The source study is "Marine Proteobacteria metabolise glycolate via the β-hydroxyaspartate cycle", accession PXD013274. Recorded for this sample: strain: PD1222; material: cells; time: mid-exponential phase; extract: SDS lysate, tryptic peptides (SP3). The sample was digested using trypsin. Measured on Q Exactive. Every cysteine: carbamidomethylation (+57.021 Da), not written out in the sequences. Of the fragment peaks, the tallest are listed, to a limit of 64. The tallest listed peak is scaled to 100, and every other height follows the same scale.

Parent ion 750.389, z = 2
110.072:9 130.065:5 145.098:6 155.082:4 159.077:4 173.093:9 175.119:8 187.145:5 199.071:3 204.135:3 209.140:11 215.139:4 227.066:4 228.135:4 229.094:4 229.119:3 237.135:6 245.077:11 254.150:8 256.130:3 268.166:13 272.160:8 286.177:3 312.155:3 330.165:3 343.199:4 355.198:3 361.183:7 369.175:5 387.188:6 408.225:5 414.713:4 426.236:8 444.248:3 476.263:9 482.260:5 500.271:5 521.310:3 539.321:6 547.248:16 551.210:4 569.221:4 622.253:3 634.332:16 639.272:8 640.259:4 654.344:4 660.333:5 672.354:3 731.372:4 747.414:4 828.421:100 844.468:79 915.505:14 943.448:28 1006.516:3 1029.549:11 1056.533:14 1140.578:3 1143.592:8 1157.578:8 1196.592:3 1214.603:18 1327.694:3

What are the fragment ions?
a2 145.098, b2-18 155.082, internal GT 159.077, b2 173.093, y1 175.119, internal TL-28 187.145, internal TL 215.139, internal LD 229.119, internal TLG-18 254.150, b3-18 268.166, internal TLG 272.160, b3 286.177, internal TLD-18 312.155, internal TLD 330.165, b4 343.199, y3 361.183, internal GTLD 387.188, y8(2+) 414.713, b5-18 426.236, b5 444.248, b6-18 539.321, y5 547.248, b7-18 654.344, y6 660.333, b7 672.354, y7 731.372, y8 828.421, y9 943.448, y10 1056.533, y11 1157.578, y12 1214.603, y13 1327.694

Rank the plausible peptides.
#1 ATLGTLDPAIGEGER (99%)
Apparently also in the isolation window: EDLNNAPIGTGPFR (2+), giving b2 245.077, y4 476.263, y6 634.332, y7 747.414, y8 844.468, y9 915.505, y10 1029.549, y11 1143.592